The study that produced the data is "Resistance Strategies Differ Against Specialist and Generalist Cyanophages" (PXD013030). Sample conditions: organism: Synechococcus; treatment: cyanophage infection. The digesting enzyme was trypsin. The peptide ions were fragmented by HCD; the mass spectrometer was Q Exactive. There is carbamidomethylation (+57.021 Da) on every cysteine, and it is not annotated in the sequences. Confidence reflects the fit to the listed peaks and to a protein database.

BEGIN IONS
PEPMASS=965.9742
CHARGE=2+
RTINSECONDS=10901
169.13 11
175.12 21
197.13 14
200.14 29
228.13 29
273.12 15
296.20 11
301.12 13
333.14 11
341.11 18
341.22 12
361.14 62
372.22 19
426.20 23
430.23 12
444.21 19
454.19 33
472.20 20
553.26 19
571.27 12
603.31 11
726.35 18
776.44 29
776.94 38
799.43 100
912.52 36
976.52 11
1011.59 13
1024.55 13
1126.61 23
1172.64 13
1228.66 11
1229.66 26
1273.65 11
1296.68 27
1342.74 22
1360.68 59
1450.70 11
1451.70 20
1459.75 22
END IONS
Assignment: EGDGLVSM[Oxidation]DVLPVELADR, secure
Mods: oxidation on M8; Precursor error: -0.8 ppm; Matched intensity: 51%; Cleavages seen: 9 of 17; Precursor neutral mass: 1929.934 Da
Assignments: 175.12 y1, 603.31 y5, 799.43 y7, 912.52 y8, 1011.59 y9, 1126.61 y10, 1273.65 y11, 1360.68 y12, 1459.75 y13, 472.20 b5, 571.27 b6, 1296.68 y12-64, 341.11 b4-18, 454.19 b5-18, 553.26 b6-18, 444.21 a5, 169.13 internal PV-28, 197.13 internal PV